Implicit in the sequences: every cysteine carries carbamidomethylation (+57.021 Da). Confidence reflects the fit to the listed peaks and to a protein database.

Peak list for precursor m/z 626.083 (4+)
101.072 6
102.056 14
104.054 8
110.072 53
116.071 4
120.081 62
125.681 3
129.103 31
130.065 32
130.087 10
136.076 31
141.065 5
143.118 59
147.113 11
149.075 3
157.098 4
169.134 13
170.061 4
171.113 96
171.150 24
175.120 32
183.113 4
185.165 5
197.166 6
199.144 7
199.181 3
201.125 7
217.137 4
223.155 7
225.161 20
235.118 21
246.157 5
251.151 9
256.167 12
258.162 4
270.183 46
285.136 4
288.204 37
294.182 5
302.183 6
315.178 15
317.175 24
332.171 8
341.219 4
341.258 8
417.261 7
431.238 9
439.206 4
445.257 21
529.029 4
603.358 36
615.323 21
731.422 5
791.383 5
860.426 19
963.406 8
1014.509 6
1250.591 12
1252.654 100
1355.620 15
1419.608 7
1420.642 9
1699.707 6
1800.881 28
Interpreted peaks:
171.11: b(2)
120.08: imm F
143.12: a(2)
110.07: imm H
270.18: b(3)
129.10: y(1)-H2O
445.26: PPHI internal
615.32: y(5)
860.43: y(8)
102.06: imm E
256.17: VVG internal
147.11: y(1)
130.09: y(1)-NH3
431.24: y(3)
332.17: PPH internal
104.05: imm M
1419.61: y(12)
294.18: y(2)
Peptide candidates:
#1 VAVVGLVPPHIPM[Oxidation]WEASSPSHFK (confidence 90%)
Mods: oxidation on M13; Bonds covered: 8 of 22; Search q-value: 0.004; Neutral mass: 2500.303 Da; Residues the ladder does not order: V1-A2, V4-I11, P12-E15, A16-S18, P19-S20

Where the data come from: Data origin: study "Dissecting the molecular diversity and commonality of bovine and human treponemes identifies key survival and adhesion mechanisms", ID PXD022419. Recorded for this sample: material: cell pellet. The proteins were cleaved with trypsin. For these measurements the instrument was Q Exactive.